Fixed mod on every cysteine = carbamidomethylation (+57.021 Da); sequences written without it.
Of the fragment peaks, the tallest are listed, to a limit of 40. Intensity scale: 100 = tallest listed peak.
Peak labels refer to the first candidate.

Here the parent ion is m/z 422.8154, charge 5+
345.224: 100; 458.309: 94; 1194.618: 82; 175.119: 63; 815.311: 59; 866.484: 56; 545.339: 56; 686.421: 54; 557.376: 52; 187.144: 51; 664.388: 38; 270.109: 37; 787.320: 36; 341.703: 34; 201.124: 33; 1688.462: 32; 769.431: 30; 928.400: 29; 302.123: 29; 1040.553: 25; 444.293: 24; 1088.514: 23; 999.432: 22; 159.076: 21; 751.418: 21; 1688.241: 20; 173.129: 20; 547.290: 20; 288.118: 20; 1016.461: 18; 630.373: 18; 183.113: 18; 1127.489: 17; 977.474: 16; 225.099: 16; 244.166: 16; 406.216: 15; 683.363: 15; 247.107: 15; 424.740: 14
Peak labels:
175.119	y1 +R
345.224	y3 +VA
444.293	y4 +V
545.339	y5 +T
341.703	y6²⁺ +H
769.431	y7 +S
866.484	y8 +P
664.388	y6-H2O
751.418	y7-H2O
424.740	y8-H2O²⁺
815.311	b6-H2O
928.400	b7-H2O
999.432	b8-H2O
1127.489	b9-H2O
173.129	int(TV-CO)
183.113	int(TV-H2O)
201.124	int(TV)
225.099	int(SH)
Match: EYKDCHLAQVPSHTVVAR (confidence 90%)
Modifications: only the fixed ones; Chemical formula: C91H144N28O28S; Calculated mass: 2109.0426 Da; Explained intensity: 48%; Bond coverage: 7 of 17; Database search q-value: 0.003; Precursor neutral mass: 2109.041 Da; Termini: one end was not made by the enzyme; Order taken from the database: E1-V10, V16-A17

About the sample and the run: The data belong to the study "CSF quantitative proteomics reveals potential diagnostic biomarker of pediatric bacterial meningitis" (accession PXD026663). Organism: Homo sapiens. Experimental condition: material: cerebrospinal fluid. Digestion: trypsin. Data were collected on Q Exactive. Fragments with a clear isotope pattern were recalculated as singly charged ions.